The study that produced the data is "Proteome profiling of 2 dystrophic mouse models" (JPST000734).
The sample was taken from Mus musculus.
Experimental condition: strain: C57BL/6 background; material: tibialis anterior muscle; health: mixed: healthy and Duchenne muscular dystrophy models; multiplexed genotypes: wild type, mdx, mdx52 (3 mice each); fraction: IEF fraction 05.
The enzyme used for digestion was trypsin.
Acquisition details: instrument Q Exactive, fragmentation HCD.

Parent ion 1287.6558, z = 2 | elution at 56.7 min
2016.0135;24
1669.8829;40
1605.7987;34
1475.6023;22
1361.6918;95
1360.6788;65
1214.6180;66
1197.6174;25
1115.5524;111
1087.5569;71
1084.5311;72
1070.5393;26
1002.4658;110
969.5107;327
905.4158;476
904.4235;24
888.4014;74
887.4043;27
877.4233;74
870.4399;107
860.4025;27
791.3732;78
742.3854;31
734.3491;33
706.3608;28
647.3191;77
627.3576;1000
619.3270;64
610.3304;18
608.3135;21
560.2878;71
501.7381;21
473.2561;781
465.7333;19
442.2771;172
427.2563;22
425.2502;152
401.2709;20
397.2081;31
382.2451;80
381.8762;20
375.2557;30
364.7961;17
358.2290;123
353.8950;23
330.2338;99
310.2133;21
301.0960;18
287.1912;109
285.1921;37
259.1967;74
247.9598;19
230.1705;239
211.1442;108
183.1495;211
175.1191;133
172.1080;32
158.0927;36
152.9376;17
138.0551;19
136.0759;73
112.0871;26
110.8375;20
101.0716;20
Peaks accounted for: 175.12 y1 +R, 442.28 y4 +PLG, 627.36 y6 +GQ, 742.39 y7 +D, 870.44 y9 +GA, 969.51 y10 +V, 1084.53 y11 +D, 1197.62 y12 +L, 1360.68 y13 +Y, 1669.88 y16 +PLV, 287.19 b1 +(tmt)-G, 358.23 b2 +A, 473.26 b3 +N(deam), 560.29 b4 +S, 647.32 b5 +S, 734.35 b6 +S, 791.37 b7 +G, 905.42 b8 +N, 1002.47 b9 +P, 1115.55 b10 +L, 1214.62 b11 +V, 1605.80 b14 +YLD, 158.09 y1-NH3, 425.25 y4-NH3, 610.33 y6-NH3, 887.40 b8-H2O, 259.20 a1, 330.23 a2, 619.33 a5, 706.36 a6, 877.42 a8, 1087.56 a10, 183.15 int. PL-CO, 211.14 int. PL, 310.21 int. PLV, 101.07 imm Q, 112.09 imm R-NH3, 136.08 imm Y, 230.17 intact tag, 1361.69 y13 iso1
Assignment: (tmt)-GAN(deam)SSSGNPLVYLDVGADGQPLGR (very high)
Theoretical neutral mass: 2573.2924 Da
Explained intensity: 89%
Cleavages seen: 19 of 23
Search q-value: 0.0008